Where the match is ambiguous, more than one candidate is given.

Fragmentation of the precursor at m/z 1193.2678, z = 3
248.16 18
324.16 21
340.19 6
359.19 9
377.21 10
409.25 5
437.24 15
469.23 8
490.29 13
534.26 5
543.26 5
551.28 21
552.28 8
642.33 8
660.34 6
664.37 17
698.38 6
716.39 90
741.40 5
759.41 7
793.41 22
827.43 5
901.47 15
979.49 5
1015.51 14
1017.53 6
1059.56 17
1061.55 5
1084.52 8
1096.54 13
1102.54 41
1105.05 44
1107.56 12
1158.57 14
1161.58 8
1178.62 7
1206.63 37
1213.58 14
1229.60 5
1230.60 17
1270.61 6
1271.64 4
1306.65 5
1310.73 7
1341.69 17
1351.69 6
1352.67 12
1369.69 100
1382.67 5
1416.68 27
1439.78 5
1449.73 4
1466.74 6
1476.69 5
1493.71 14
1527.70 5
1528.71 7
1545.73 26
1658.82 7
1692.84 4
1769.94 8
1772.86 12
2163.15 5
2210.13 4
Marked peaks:
y2	248.16
int(PPE)	324.16
int(PEI)	340.19
y3-H2O	359.19
y3	377.21
int(PPEI)	437.24
int(PELE)	469.23
y4	490.29
y10-NH3 2+	543.26
int(PPEIN)	551.28
b6-H2O	642.33
b6	660.34
int(PPEINI)	664.37
y6-H2O	698.38
y6	716.39
b7-H2O	741.40
b7	759.41
y8	901.47
y9	1015.51
b9	1059.56
y19-NH3 2+	1096.54
y10	1102.54
y19 2+	1105.05
b10	1206.63
y11-NH3	1213.58
y11	1230.60
a11	1341.69
b11-H2O	1351.69
b11-NH3	1352.67
b11	1369.69
y12	1416.68
b12-NH3	1449.73
b12	1466.74
y13-NH3	1528.71
y13	1545.73
y14	1658.82
b14	1692.84
y15	1772.86
Plausible peptides:
1) VSVTC(cam)LVK(cam)DFYPPEINIEWQSNGQPELETK | likely, 75%
Neutral mass: 3576.782 Da

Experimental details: Organism(s): Equus caballus. Experimental condition: material: airway mucus from bronchoalveolar lavage fluid; extract: Alcian Blue precipitated mucus pellet, FASP tryptic digest. The protease used was trypsin. The instrument in this experiment was Q Exactive HF; ions were fragmented by HCD.